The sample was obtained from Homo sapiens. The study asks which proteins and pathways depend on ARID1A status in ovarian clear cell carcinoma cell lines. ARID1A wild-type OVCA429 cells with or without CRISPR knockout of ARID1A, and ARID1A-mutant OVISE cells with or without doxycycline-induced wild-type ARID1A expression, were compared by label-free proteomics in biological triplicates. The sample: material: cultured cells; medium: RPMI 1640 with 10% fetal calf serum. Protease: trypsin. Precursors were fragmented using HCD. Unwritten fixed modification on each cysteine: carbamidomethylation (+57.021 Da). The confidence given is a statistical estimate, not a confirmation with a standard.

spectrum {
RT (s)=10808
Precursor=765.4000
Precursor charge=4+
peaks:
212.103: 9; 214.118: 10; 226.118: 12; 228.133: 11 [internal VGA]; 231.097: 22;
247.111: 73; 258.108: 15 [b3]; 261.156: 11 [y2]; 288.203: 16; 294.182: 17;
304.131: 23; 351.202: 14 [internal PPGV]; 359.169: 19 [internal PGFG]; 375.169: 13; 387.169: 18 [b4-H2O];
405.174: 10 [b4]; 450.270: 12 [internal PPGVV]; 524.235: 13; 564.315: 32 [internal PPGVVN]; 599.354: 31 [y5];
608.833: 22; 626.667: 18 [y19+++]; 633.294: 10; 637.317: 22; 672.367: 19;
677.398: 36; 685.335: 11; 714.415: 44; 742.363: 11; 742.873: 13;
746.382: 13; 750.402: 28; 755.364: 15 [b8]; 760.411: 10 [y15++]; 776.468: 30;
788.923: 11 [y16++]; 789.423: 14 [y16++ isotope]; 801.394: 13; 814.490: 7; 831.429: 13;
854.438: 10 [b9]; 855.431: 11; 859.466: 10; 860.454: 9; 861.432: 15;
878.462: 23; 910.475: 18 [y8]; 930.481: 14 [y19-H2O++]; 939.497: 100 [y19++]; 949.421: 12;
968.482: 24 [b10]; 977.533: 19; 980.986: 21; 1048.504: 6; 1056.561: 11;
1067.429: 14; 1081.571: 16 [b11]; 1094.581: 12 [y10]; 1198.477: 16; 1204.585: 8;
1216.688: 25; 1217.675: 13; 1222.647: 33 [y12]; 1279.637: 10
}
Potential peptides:
#1 EAGFPPGVVNIVPGFGPTVGAAISSHPQINK selected as M+1 [moderate, 75%]
#2 EAGFPPGVVN(deam)IVPGFGPTVGAAISSHPQINK [very low, 15%]
The 1 Da shift has two readings: isotope or deamidation.
Source protein: Retinaldehyde dehydrogenase 3 (ALDH1A3, P47895)
Protein positions: 222-252
Taxon: Homo sapiens